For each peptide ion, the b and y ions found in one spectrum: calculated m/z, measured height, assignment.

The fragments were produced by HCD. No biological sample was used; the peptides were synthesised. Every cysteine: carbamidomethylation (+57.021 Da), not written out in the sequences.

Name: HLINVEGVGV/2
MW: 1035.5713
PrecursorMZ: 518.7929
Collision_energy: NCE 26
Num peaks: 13
118.086 999 y_1
175.108 411 y_2
251.150 35 b_2
353.698 122 b_6(2+)
364.234 36 b_3
382.208 107 b_7(2+)
460.253 126 b_9(2+)
478.277 63 b_4
577.346 107 b_5
706.388 84 b_6
763.410 478 b_7
862.478 339 b_8
919.500 195 b_9

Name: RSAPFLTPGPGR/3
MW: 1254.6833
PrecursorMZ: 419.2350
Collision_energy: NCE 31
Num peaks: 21
158.092 12 b_3(2+)
165.100 17 y_3(2+)
175.119 69 y_1
206.619 54 b_4(2+)
232.140 17 y_2
242.137 302 y_5(2+)
244.140 12 b_2
292.661 34 y_6(2+)
315.178 170 b_3
329.193 127 y_3
386.215 292 y_4
387.219 93 b_7(2+)
412.230 30 b_4
471.264 45 y_9(2+)
483.267 999 y_5
541.293 13 b_11(2+)
559.299 694 b_5
584.315 112 y_6
672.383 362 b_6
697.399 18 y_7
773.430 63 b_7

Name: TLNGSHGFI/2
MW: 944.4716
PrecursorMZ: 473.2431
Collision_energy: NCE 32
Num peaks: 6
132.102 546 y_1
215.139 651 b_2
473.251 375 y_4
617.304 225 y_6
731.347 999 y_7
844.431 120 y_8

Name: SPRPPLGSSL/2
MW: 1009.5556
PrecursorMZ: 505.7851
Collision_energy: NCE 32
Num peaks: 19
132.102 598 y_1
185.092 29 b_2
219.134 999 y_2
268.153 65 b_5(2+)
306.166 35 y_3
324.695 82 b_6(2+)
341.193 459 b_3
353.206 153 b_7(2+)
396.722 145 b_8(2+)
438.246 89 b_4
440.238 57 b_9(2+)
462.269 33 y_9(2+)
573.324 28 y_6
648.383 696 b_6
670.377 295 y_7
705.404 970 b_7
792.436 971 b_8
826.478 106 y_8
879.468 578 b_9

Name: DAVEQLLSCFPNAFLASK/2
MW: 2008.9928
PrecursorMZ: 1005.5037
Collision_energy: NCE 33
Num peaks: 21
147.113 155 y_1
187.071 394 b_2
234.145 287 y_2
286.140 566 b_3
305.182 411 y_3
415.182 277 b_4
418.266 401 y_4
543.241 164 b_5
565.334 335 y_5
621.303 33 y_11(2+)
636.372 153 y_6
656.325 424 b_6
750.414 93 y_7
769.409 93 b_7
847.467 999 y_8
856.441 35 b_8
994.536 320 y_9
1154.566 220 y_10
1241.598 547 y_11
1354.682 282 y_12
1467.766 97 y_13

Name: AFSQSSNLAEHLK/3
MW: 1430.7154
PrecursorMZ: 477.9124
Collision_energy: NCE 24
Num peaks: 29
147.113 36 y_1
199.132 3 y_3(2+)
219.113 287 b_2
260.197 33 y_2
263.653 3 y_4(2+)
299.171 24 y_5(2+)
306.145 31 b_3
355.713 24 y_6(2+)
397.256 50 y_3
412.735 17 y_7(2+)
434.203 6 b_4
456.251 21 y_8(2+)
499.767 149 y_9(2+)
521.235 7 b_5
526.298 91 y_4
563.796 76 y_10(2+)
586.770 1 b_11(2+)
597.336 211 y_5
607.312 999 y_11(2+)
643.312 2 b_12(2+)
680.846 89 y_12(2+)
710.420 44 y_6
722.310 16 b_7
824.462 29 y_7
835.394 5 b_8
911.495 41 y_8
998.527 135 y_9
1126.585 1 y_10
1213.617 1 y_11

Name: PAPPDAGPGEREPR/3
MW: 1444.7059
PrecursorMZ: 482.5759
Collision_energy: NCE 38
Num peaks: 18
169.097 271 b_2
175.119 147 y_1
266.150 13 b_3
272.172 851 y_2
279.161 26 y_4(2+)
401.214 30 y_3
420.720 31 y_7(2+)
449.230 64 y_8(2+)
484.749 807 y_9(2+)
523.257 28 b_11(2+)
542.263 312 y_10(2+)
557.315 32 y_4
590.789 999 y_11(2+)
639.315 271 y_12(2+)
674.834 60 y_13(2+)
840.432 12 y_7
897.454 13 y_8
968.491 22 y_9

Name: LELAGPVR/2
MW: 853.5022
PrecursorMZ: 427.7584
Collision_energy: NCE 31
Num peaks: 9
175.119 182 y_1
243.134 662 b_2
250.153 20 y_5(2+)
356.218 81 b_3
371.240 62 y_3
428.262 704 y_4
499.299 621 y_5
612.383 999 y_6
741.425 242 y_7

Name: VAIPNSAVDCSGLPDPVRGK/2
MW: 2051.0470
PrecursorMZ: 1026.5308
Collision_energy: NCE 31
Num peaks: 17
171.113 161 b_2
284.197 29 b_3
360.235 24 y_3
556.357 628 y_5
671.383 19 y_6
768.436 300 y_7
779.388 24 y_15(2+)
884.936 999 y_17(2+)
938.542 73 y_9
941.478 135 y_18(2+)
1025.574 71 y_10
1185.604 147 y_11
1284.625 21 b_13
1300.631 143 y_12
1399.700 83 y_13
1470.737 51 y_14
1768.865 32 y_17

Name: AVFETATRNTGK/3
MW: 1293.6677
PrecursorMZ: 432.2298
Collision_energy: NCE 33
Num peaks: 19
147.113 152 y_1
171.113 230 b_2
204.134 121 y_2
305.182 53 y_3
338.690 22 y_6(2+)
374.209 58 y_7(2+)
419.225 36 y_4
424.733 449 y_8(2+)
489.254 273 y_9(2+)
548.271 30 b_5
562.788 464 y_10(2+)
575.326 76 y_5
612.323 27 y_11(2+)
619.309 61 b_6
676.374 262 y_6
720.356 166 b_7
747.411 376 y_7
848.458 999 y_8
977.501 263 y_9